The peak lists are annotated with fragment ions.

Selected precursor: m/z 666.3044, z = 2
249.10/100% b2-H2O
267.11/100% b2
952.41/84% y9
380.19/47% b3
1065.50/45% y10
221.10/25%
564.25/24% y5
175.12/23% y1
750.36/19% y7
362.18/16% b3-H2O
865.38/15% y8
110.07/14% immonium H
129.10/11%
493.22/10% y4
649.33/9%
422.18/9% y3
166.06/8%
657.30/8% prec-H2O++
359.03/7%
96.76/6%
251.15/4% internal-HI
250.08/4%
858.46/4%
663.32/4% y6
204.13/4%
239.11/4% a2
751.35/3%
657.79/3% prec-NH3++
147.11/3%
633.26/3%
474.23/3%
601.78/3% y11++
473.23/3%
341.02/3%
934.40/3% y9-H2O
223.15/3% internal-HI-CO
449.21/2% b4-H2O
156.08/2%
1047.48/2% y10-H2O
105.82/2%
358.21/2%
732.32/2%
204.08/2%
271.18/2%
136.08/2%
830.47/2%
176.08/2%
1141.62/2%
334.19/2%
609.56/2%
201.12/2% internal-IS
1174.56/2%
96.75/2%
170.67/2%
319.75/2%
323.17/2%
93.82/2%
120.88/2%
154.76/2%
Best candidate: EHISDSVAASC(+57.02)R - 99%
Mods: carbamidomethylation on C11
Precursor mass error: +0.5 ppm
Bonds covered: 10 of 11
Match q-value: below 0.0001
Observed mass: 1330.594 Da

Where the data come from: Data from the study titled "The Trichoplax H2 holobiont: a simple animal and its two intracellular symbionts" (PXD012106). Sample: Trichoplax sp. H2. Conditions of this sample: material: whole animals. Protein cleavage by trypsin. Acquired on Q Exactive with HCD.